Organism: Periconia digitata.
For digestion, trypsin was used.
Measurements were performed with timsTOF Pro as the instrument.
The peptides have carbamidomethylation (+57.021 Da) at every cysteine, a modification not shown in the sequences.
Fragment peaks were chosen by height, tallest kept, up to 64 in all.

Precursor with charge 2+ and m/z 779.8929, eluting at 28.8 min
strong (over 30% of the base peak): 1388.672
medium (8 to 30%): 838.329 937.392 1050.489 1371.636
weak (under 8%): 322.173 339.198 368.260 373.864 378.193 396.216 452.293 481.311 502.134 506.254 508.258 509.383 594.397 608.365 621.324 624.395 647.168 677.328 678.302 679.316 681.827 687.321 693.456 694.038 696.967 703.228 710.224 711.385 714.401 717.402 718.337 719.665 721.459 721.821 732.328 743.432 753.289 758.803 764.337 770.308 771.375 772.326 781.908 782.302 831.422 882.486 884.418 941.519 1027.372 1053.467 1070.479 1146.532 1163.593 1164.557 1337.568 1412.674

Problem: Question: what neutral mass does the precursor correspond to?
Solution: 1557.771 Da, i.e. (m/z − 1.00728) × 2.

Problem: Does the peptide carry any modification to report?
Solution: No, none to report.

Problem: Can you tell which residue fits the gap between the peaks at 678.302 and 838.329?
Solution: The separation is 160.027, consistent with cysteine (C) with carbamidomethylation at residue mass 160.031.

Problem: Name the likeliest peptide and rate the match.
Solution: GLPQIIVCGDQSSGK
Match probability: 99%
Could also be: none found

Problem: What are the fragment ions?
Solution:
mz,ion
378.19,y4
506.25,y5
678.30,y7
838.33,y8
937.39,y9
1050.49,y10
1388.67,y13
396.22,b4
721.46,b7
1412.67,b14
1146.53,y11-NH3
1371.64,y13-NH3
1163.59,b11-H2O
1164.56,b11-NH3
771.38,prec-NH3^2
339.20,internal LPQ
711.39,internal PQIIVC

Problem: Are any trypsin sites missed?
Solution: Missed cleavages: none.